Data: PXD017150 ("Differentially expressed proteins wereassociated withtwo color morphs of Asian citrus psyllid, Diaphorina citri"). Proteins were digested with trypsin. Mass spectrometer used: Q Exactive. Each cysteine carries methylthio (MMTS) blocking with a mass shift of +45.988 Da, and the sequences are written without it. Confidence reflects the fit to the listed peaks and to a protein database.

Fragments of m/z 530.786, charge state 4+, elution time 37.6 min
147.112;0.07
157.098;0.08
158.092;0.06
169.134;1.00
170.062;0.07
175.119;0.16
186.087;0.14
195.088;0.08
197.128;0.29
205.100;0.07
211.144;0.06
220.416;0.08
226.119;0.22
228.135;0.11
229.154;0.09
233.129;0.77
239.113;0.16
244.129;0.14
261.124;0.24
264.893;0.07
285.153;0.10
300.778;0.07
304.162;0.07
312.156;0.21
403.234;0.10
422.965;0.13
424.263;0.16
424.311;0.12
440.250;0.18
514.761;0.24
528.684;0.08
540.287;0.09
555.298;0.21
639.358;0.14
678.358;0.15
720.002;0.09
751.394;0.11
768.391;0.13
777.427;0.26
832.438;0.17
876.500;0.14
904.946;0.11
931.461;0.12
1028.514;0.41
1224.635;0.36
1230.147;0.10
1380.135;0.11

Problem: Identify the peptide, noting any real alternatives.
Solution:
1) PVPYPVDKPVPYEVHVER (99%)

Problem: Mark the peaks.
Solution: y1-NH3 = 158.092; a2 = 169.134; y1 = 175.119; b2 = 197.128; int PY-CO = 233.129; int DK = 244.129; int PY = 261.124; y2 = 304.162; int PVD = 312.156; y3 = 403.234; int PVDK = 440.250; y8++ = 514.761; y4 = 540.287; y14+++ = 555.298; y5 = 639.358; b7 = 768.391; y14++ = 832.438; y7 = 931.461; y8 = 1028.514; y10 = 1224.635

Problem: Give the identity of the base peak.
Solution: m/z 169.134 is assigned as a2, that is, the first 2 residues (PV), charge 1+, minus CO.

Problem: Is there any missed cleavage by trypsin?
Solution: Count: 0.

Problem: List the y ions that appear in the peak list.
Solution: y1, y2, y3, y4, y5, y7, y8, y10 and y14.